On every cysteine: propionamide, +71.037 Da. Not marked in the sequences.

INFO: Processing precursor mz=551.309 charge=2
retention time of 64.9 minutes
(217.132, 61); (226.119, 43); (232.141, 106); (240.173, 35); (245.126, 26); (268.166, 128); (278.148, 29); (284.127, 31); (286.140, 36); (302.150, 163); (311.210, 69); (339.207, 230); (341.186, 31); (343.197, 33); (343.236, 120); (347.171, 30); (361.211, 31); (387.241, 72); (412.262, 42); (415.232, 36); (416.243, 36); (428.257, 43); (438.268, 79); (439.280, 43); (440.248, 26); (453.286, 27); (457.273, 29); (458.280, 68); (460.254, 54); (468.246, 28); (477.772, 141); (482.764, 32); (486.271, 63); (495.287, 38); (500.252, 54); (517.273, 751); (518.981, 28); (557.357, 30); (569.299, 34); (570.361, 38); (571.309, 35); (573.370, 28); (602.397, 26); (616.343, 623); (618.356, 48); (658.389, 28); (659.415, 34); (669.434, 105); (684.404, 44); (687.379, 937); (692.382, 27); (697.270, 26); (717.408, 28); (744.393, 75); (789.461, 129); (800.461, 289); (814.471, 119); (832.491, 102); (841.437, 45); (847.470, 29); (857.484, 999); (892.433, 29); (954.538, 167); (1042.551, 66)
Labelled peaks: 857.484 [y9]; 687.379 [y7]; 517.273 [y5]; 616.343 [y6]; 800.461 [y8]; 954.538 [y10]; 302.150 [b3]; 477.772 [y10(2+)]; 268.166 [PGL internal]; 232.141 [y2]; 438.268 [PGLAV internal]; 387.241 [a4]; 458.280 [a5]; 486.271 [b5]; 217.132 [a2]; 460.254 [y4]; 500.252 [y5-NH3]; 415.232 [b4]; 286.140 [GLD internal]; 347.171 [y3]; 245.126 [b2]
Ranked matches:
* FPGLAVGLDGR 0.99
Elemental formula: C50H80N14O14 | Monoisotopic mass: 1100.5978 Da | Intensity explained: 69% | Cleavage: one end was not made by the enzyme

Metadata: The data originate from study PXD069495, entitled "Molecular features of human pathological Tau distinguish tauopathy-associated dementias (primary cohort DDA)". Sample species: Homo sapiens. Experimental condition: material: cerebral cortex; clinical group: Alzheimer disease; extract: sarkosyl-insoluble fraction. Proteins were cut into peptides with trypsin. Which instrument? timsTOF Pro.